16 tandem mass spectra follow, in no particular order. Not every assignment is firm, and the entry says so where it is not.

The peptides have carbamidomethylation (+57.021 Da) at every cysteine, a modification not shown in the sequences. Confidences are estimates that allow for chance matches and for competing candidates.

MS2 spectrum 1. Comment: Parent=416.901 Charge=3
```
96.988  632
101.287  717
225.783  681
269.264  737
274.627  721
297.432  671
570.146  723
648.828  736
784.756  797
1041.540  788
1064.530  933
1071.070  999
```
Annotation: no assignments
Top hit: not identified

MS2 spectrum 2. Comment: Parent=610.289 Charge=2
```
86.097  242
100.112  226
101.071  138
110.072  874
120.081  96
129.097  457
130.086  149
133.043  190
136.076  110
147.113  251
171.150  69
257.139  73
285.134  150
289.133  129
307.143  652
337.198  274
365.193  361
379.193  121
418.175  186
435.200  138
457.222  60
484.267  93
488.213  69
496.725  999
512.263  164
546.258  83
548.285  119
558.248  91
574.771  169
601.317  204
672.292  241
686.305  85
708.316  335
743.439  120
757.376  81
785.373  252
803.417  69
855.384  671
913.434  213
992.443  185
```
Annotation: [(147.113, "y1"), (307.143, "y2"), (435.200, "y3"), (548.285, "y4"), (708.316, "y5"), (855.384, "y6"), (992.443, "y7"), (496.725, "y7++"), (546.258, "y8++"), (574.771, "y9++"), (365.193, "b4"), (512.263, "b5"), (672.292, "b6"), (785.373, "b7"), (913.434, "b8"), (457.222, "b8++"), (130.086, "y1-NH3"), (289.133, "y2-H2O"), (418.175, "y3-NH3"), (488.213, "y7-NH3++"), (101.071, "a2"), (337.198, "a4"), (484.267, "a5"), (757.376, "a7"), (257.139, "internal-HF-CO"), (285.134, "internal-HF"), (558.248, "internal-HFCI"), (86.097, "Imm-L/I"), (110.072, "Imm-H"), (120.081, "Imm-F"), (133.043, "Imm-C(cam)")]
Top hit: AGVHFCIQCK, very strong, 99%
Theoretical neutral mass: 1218.5638 Da
Intensity explained: 84%
Protein: Vitellogenin-A1 (LOC108714181, A0A1L8GLM1)
Protein positions: 997-1006

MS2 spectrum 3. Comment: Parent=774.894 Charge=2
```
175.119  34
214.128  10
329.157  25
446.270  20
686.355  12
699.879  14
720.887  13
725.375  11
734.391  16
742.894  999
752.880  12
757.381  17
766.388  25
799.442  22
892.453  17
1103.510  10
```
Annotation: [(175.119, "y1"), (446.270, "y4"), (214.128, "b2"), (329.157, "b3"), (1103.510, "b10"), (742.894, "precursor-CH4SO++"), (766.388, "precursor-NH3++")]
Top hit: GRDQGTVIM(+15.99)EVTAR, strong, 90%
Theoretical neutral mass: 1547.7726 Da
Intensity explained: 89%

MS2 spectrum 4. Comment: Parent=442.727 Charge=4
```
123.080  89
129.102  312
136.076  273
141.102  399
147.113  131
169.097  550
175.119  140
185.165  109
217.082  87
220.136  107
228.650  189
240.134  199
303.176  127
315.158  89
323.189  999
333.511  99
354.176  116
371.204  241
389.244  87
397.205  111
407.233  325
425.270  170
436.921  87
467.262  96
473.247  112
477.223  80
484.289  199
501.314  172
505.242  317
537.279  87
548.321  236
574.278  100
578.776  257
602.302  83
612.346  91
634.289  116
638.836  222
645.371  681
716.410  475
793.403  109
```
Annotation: [(147.113, "y1"), (793.403, "y6"), (397.205, "y6++"), (505.242, "y8++"), (578.776, "y9++"), (371.204, "b3"), (484.289, "b4"), (612.346, "b5"), (129.102, "y1-H2O"), (315.158, "y5-NH3++"), (473.247, "y8-CH4SO++"), (634.289, "y10-NH3++"), (240.134, "b2-NH3"), (354.176, "b3-NH3"), (467.262, "b4-NH3")]
Top hit: KQNIQFSEFSM(+15.99)HKK, strong, 90%
Theoretical neutral mass: 1766.8774 Da
Intensity explained: 29%

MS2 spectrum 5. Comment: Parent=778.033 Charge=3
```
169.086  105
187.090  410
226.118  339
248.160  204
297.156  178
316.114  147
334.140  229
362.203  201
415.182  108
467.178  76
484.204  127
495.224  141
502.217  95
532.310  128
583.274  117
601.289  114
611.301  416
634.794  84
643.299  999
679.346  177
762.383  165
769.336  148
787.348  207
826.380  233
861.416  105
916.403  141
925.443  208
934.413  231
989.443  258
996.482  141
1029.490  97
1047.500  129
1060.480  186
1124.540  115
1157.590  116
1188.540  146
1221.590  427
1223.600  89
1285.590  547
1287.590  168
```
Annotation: [(248.160, "y2"), (362.203, "y3"), (532.310, "y5"), (679.346, "y6"), (826.380, "y7"), (989.443, "y8"), (495.224, "y8++"), (1060.480, "y9"), (1188.540, "y11"), (1285.590, "y12"), (643.299, "y12++"), (502.217, "b5"), (601.289, "b6"), (787.348, "b8"), (934.413, "b9"), (1047.500, "b10"), (762.383, "y7-CH4SO"), (925.443, "y8-CH4SO"), (996.482, "y9-CH4SO"), (1124.540, "y11-CH4SO"), (1221.590, "y12-CH4SO"), (611.301, "y12-CH4SO++"), (226.118, "b3-H2O"), (484.204, "b5-H2O"), (583.274, "b6-H2O"), (769.336, "b8-H2O"), (916.403, "b9-H2O"), (1029.490, "b10-H2O"), (297.156, "internal-PGAA"), (316.114, "internal-GEE"), (334.140, "internal-GEF"), (415.182, "internal-VGEE")]
Top hit: SVGEEVGEFLPGAAYM(+15.99)M(+15.99)GLNTK, very strong, 99%
Theoretical neutral mass: 2331.0763 Da
Intensity explained: 86%

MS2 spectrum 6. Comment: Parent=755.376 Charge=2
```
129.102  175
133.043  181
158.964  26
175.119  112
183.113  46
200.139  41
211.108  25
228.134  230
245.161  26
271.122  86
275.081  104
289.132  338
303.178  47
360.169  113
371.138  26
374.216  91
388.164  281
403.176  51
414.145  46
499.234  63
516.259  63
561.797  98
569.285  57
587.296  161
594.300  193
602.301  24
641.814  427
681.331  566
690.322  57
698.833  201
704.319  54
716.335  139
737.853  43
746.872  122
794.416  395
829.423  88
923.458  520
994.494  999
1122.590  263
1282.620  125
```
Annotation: [(175.119, "y1"), (303.178, "y2"), (374.216, "y3"), (594.300, "y5"), (681.331, "y6"), (794.416, "y7"), (923.458, "y8"), (994.494, "y9"), (1122.590, "y10"), (561.797, "y10++"), (1282.620, "y11"), (641.814, "y11++"), (698.833, "y12++"), (228.134, "b2"), (388.164, "b3"), (516.259, "b4"), (587.296, "b5"), (716.335, "b6"), (829.423, "b7"), (690.322, "y12-NH3++"), (211.108, "b2-NH3"), (371.138, "b3-NH3"), (499.234, "b4-NH3"), (569.285, "b5-H2O"), (200.139, "a2"), (360.169, "a3"), (275.081, "internal-NC"), (289.132, "internal-CK"), (403.176, "internal-NCK"), (133.043, "Imm-C(cam)")]
Top hit: LNCKAEISGYAQR, very strong, 99%
Theoretical neutral mass: 1508.7406 Da
Intensity explained: 90%

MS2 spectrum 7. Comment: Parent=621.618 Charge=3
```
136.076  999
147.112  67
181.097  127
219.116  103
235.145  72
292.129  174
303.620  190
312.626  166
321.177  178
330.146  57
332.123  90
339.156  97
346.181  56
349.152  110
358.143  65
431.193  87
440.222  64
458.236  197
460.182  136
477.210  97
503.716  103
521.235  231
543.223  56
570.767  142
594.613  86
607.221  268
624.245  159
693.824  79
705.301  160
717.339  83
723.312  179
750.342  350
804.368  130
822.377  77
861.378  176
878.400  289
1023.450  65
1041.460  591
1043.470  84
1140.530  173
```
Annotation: [(147.112, "y1"), (321.177, "y3"), (458.236, "y4"), (750.342, "y6"), (878.400, "y7"), (1041.460, "y8"), (521.235, "y8++"), (1140.530, "y9"), (570.767, "y9++"), (693.824, "y11++"), (349.152, "b3"), (477.210, "b4"), (624.245, "b5"), (723.312, "b6"), (822.377, "b7"), (440.222, "y4-H2O"), (861.378, "y7-NH3"), (431.193, "y7-NH3++"), (1023.450, "y8-H2O"), (332.123, "b3-NH3"), (460.182, "b4-NH3"), (607.221, "b5-NH3"), (705.301, "b6-H2O"), (804.368, "b7-H2O"), (292.129, "internal-YQ"), (346.181, "internal-M(+15.99)VV"), (136.076, "Imm-Y")]
Top hit: QGYQM(+15.99)VVYQEYHSSK, very strong, 99%
Theoretical neutral mass: 1861.8305 Da
Intensity explained: 81%
Protein: Vitellogenin-A2 (P18709)
Protein positions: 1352-1366

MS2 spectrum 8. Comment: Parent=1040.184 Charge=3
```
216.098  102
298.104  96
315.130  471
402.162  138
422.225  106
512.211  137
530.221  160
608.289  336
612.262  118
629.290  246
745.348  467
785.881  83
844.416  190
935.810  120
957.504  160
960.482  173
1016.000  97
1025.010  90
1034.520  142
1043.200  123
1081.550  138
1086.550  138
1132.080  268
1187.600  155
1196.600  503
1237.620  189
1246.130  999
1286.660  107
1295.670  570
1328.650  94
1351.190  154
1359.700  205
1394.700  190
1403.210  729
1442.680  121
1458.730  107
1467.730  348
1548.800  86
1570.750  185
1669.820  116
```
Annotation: [(422.225, "y4"), (608.289, "y6"), (745.348, "y7"), (844.416, "y8"), (957.504, "y9"), (1086.550, "y10"), (1328.650, "y12"), (1442.680, "y13"), (1570.750, "y14"), (785.881, "y14++"), (1669.820, "y15"), (960.482, "y17++"), (315.130, "b3"), (402.162, "b4"), (530.221, "b5"), (629.290, "b6"), (1548.800, "b14"), (1187.600, "b21++"), (1196.600, "y11-H2O"), (1016.000, "y18-NH3++"), (1286.660, "y23-NH3++"), (1458.730, "y26-NH3++"), (298.104, "b3-NH3"), (512.211, "b5-H2O"), (612.262, "b6-NH3"), (1034.520, "precursor-NH3+++"), (216.098, "internal-SQ")]
Top hit: NAESQVVETLQHLVQNNQELVHGESTSK, very strong, 99%
Theoretical neutral mass: 3117.5327 Da
Intensity explained: 54%

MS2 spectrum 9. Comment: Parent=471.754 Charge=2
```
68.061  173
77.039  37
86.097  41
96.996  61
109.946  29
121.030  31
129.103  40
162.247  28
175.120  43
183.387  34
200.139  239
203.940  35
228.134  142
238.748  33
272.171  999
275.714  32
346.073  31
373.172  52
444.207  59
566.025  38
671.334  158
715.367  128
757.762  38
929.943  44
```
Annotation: [(175.120, "y1"), (272.171, "y2"), (715.367, "y6"), (228.134, "b2"), (671.334, "b6"), (200.139, "a2"), (373.172, "internal-KED"), (444.207, "internal-AKED"), (86.097, "Imm-L/I")]
Top hit: NIAKEDPR, strong, 85%; or something unlisted, very weak, 15%
Theoretical neutral mass: 941.4930 Da
Intensity explained: 73%

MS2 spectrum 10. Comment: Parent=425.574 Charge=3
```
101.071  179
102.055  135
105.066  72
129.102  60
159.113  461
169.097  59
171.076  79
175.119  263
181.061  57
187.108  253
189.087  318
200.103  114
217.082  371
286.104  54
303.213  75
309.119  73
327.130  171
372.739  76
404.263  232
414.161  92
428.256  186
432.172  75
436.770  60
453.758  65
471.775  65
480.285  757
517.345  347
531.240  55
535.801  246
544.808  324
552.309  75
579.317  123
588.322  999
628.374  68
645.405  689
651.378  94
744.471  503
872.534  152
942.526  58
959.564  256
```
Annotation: [(175.119, "y1"), (303.213, "y2"), (404.263, "y3"), (517.345, "y4"), (645.405, "y5"), (744.471, "y6"), (372.739, "y6++"), (872.534, "y7"), (436.770, "y7++"), (959.564, "y8"), (480.285, "y8++"), (544.808, "y9++"), (588.322, "y10++"), (187.108, "b2"), (531.240, "b5"), (628.374, "y5-NH3"), (428.256, "y7-NH3++"), (471.775, "y8-NH3++"), (535.801, "y9-H2O++"), (579.317, "y10-H2O++"), (169.097, "b2-H2O"), (159.113, "a2"), (189.087, "internal-SE-CO"), (217.082, "internal-SE"), (432.172, "internal-SESQ"), (101.071, "Imm-Q"), (102.055, "Imm-E")]
Top hit: VSESQVQLTKR, very strong, 99%
Theoretical neutral mass: 1273.6990 Da
Intensity explained: 87%

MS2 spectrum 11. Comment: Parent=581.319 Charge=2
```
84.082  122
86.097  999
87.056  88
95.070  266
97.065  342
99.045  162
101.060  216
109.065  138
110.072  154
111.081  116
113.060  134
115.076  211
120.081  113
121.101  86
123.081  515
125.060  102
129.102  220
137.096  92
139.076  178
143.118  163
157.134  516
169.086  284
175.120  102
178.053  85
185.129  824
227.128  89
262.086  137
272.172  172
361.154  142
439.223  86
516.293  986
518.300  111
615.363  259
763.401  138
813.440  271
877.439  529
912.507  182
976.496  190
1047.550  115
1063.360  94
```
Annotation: no assignments
Top hit: unknown

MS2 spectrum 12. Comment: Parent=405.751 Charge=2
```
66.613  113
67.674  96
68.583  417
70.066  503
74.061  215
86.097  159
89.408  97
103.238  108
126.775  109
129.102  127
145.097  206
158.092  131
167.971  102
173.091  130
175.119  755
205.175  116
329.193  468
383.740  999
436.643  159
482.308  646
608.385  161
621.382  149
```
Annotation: no assignments
Top hit: no reliable match

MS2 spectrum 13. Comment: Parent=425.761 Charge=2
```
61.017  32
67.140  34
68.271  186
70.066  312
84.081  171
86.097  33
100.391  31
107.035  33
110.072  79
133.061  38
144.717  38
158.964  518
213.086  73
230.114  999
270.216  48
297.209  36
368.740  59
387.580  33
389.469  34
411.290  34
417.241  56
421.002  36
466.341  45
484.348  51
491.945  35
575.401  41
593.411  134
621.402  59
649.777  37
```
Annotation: no assignments
Top hit: no reliable match

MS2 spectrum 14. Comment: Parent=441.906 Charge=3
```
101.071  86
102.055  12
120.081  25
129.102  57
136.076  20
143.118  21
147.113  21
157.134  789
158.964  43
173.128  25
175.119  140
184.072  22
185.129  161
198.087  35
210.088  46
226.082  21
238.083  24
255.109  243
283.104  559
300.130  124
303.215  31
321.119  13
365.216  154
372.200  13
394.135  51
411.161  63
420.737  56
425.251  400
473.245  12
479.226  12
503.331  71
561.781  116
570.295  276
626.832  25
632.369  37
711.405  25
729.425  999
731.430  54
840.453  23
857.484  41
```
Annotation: no assignments
Top hit: no peptide assigned

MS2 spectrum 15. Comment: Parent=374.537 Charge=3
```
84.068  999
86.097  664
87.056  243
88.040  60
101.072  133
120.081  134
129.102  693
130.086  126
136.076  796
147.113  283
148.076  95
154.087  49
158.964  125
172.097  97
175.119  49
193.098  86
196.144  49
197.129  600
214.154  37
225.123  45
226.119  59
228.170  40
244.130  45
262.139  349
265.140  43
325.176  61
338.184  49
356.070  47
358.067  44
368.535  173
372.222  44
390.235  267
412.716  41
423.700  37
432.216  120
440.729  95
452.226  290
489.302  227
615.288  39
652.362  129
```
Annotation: [(147.113, "y1"), (262.139, "y2"), (390.235, "y3"), (489.302, "y4"), (652.362, "y5"), (440.729, "y7++"), (129.102, "y1-H2O"), (130.086, "y1-NH3"), (244.130, "y2-H2O"), (372.222, "y3-H2O"), (432.216, "y7-NH3++"), (225.123, "b2-NH3"), (338.184, "b3-H2O"), (452.226, "b4-H2O"), (615.288, "b5-H2O"), (101.072, "a1"), (214.154, "a2"), (368.535, "precursor-H2O+++"), (228.170, "internal-VK"), (86.097, "Imm-L/I"), (87.056, "Imm-N"), (88.040, "Imm-D"), (136.076, "Imm-Y")]
Top hit: QLNNYVKDK, very strong, 98%
Theoretical neutral mass: 1120.5877 Da
Intensity explained: 65%

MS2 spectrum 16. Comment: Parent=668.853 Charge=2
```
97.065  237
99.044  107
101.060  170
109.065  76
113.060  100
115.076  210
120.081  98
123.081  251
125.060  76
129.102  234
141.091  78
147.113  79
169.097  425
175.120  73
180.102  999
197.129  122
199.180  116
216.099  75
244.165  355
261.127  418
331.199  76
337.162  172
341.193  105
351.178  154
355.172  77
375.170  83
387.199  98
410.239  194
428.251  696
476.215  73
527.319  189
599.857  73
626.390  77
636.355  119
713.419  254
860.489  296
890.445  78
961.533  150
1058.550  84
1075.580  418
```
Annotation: no assignments
Top hit: unidentified

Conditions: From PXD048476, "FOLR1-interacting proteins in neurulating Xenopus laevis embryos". Sample species: Xenopus laevis. Proteins were cut into peptides with trypsin. Instrument for these spectra: Q Exactive.